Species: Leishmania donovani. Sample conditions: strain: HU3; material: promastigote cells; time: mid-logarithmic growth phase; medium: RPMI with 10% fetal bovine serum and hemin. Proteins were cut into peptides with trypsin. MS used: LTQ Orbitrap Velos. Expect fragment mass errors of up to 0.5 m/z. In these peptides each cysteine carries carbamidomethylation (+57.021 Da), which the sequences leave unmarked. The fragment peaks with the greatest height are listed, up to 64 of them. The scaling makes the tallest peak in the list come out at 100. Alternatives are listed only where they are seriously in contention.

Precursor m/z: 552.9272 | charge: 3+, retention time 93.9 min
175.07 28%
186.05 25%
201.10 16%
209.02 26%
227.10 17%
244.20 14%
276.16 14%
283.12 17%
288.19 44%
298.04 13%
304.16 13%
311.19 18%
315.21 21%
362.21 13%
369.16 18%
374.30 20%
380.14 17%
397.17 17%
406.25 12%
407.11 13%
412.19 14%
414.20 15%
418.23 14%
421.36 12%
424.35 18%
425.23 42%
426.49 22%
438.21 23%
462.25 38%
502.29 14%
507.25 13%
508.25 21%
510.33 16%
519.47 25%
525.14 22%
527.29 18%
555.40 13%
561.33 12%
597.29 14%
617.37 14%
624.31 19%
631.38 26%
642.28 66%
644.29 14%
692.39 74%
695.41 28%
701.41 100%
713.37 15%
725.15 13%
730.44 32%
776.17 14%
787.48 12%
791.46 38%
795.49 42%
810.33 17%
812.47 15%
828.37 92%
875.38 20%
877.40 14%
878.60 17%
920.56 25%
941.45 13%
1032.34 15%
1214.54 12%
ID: HAGNFDADQFEHLR
Estimated confidence: 99%
Residues the ladder does not order: H1-A2, G3-N4, F10-E11
Annotation:
175.07 y1
209.02 b2
288.19 y2
362.21 b4-H2O
380.14 b4
425.23 y3
508.25 y8++
527.29 b5
624.31 b6-H2O
642.28 b6
701.41 y5
713.37 b7
725.15 y12++
810.33 b8-H2O
828.37 b8